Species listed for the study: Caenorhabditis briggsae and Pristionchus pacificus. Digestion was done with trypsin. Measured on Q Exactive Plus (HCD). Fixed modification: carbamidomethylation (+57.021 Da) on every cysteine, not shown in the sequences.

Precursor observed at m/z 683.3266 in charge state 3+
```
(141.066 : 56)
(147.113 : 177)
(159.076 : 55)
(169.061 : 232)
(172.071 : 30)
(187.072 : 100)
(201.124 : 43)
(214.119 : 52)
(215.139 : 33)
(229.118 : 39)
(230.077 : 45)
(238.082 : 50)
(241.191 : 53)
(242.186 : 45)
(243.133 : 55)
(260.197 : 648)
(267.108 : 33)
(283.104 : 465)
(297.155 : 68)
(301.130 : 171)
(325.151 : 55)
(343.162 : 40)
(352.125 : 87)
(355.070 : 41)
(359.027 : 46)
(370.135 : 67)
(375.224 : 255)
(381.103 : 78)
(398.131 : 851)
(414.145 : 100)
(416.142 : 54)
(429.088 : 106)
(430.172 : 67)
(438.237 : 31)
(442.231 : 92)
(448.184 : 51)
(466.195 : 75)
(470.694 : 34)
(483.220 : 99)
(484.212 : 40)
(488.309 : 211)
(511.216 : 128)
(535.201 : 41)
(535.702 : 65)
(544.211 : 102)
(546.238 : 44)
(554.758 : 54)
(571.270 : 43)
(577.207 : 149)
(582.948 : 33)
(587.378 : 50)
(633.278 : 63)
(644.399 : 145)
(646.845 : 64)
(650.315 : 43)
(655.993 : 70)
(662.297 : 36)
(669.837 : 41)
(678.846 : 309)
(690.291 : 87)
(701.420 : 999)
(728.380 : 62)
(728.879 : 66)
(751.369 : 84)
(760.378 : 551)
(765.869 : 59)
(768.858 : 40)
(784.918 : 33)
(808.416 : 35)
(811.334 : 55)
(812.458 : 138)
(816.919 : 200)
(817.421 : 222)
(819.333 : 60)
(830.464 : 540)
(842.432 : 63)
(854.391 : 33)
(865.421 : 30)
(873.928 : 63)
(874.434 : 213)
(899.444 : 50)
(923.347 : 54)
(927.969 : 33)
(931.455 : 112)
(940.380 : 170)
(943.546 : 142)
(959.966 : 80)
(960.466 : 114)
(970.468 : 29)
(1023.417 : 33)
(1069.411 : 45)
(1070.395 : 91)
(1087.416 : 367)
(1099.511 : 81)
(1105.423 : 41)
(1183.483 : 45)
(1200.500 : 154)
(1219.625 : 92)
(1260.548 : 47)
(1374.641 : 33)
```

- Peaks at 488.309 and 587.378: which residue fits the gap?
  It works out to 99.069, which fits valine (V) (residue mass 99.068).

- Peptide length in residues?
  18 amino acid residues.

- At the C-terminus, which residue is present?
  K (lysine).

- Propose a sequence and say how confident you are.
  EGNDLYHEM[Oxidation]IEGGVIDLK
Estimated probability: 99%

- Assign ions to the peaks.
  147.113 = y1; 260.197 = y2; 375.224 = y3; 488.309 = y4; 587.378 = y5; 644.399 = y6; 701.420 = y7; 830.464 = y8; 943.546 = y9; 1219.625 = y11; 678.846 = y12^2; 760.378 = y13^2; 816.919 = y14^2; 874.434 = y15^2; 931.455 = y16^2; 959.966 = y17^2; 187.072 = b2; 416.142 = b4; 1105.423 = b9; 242.186 = y2-H2O; 812.458 = y8-H2O; 646.845 = y12-CH4SO^2; 669.837 = y12-H2O^2; 728.380 = y13-CH4SO^2; 751.369 = y13-H2O^2; 784.918 = y14-CH4SO^2; 842.432 = y15-CH4SO^2; 865.421 = y15-H2O^2; 927.969 = y17-CH4SO^2; 169.061 = b2-H2O; 283.104 = b3-H2O; 398.131 = b4-H2O; 511.216 = b5-H2O; 811.334 = b7-H2O; 940.380 = b8-H2O; 470.694 = b8-H2O^2; 1087.416 = b9-H2O; 544.211 = b9-H2O^2; 1200.500 = b10-H2O; 159.076 = a2; 172.071 = internal GN; 201.124 = internal DL-CO; 214.119 = internal GGV; 215.139 = internal IE-CO; 229.118 = internal DL; 230.077 = internal ND; 243.133 = internal IE; 267.108 = internal HE; 301.130 = internal YH; 343.162 = internal NDL; 414.145 = internal HEM[Oxidation]; 430.172 = internal YHE; 577.207 = internal YHEM[Oxidation]; 728.879 = y13-CH4SO^2 13C; 817.421 = y14^2 13C; 960.466 = y17^2 13C

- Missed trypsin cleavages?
  None.

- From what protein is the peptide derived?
  ATP synthase subunit beta (L3Y34_002566, A0AAE9DGK1, Caenorhabditis briggsae), residues 251 to 268 (shared; other genes: 2).

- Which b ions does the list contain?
  b2, b4 and b9.